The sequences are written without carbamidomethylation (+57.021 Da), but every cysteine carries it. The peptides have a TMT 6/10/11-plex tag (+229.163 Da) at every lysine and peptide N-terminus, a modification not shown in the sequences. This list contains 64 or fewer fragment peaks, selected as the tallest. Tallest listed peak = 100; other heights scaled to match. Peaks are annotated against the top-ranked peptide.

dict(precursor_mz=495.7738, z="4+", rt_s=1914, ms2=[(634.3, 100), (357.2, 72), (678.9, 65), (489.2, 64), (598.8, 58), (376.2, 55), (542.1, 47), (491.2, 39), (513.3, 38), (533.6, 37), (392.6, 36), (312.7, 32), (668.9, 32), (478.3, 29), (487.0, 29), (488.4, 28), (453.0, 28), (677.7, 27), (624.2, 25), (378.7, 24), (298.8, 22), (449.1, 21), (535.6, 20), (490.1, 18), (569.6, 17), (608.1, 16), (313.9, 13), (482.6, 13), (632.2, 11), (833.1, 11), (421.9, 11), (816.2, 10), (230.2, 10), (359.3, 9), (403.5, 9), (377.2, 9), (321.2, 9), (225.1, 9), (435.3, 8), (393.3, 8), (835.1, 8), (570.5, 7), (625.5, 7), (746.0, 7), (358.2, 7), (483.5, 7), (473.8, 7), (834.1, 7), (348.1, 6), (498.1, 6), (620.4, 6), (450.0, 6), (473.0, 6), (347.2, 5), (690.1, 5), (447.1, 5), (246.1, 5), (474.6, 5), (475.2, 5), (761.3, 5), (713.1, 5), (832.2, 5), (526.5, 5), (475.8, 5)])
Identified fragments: {"376.2": "y1 +K", "489.2": "y2 +L", "357.2": "y4++ +SH", "421.9": "y5++ +E", "478.3": "y6++ +L", "542.1": "y7++ +Q", "598.8": "y8++ +I", "678.9": "y9++ +C", "453.0": "y9+++", "487.0": "b2 +QE", "624.2": "b3 +H", "312.7": "b3++", "392.6": "b4++ +C", "449.1": "b5++ +I", "513.3": "b6++ +Q", "569.6": "b7++ +L", "634.3": "b8++ +E", "677.7": "b9++ +S", "668.9": "b9-H2O++", "535.6": "b11+++ or y11-H2O+++", "491.2": "prec-H2O++++", "377.2": "y1 13C", "490.1": "y2 13C"}
Best match: QEHCIQLESHLK
Conf.: 0.99
Modifications: only the fixed ones
Monoisotopic mass: 1979.0664 Da
Bond coverage: 10 of 11
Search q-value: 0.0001
Protein match: Early endosome antigen 1 (Eea1, Q8BL66)
Residues: 701-712
Neutral mass: 1979.066 Da

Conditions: Origin (species): Mus musculus. The protein sample was treated with trypsin for digestion. How were the ions fragmented? By CID. MS2 resolution: low (0.5 m/z tolerance).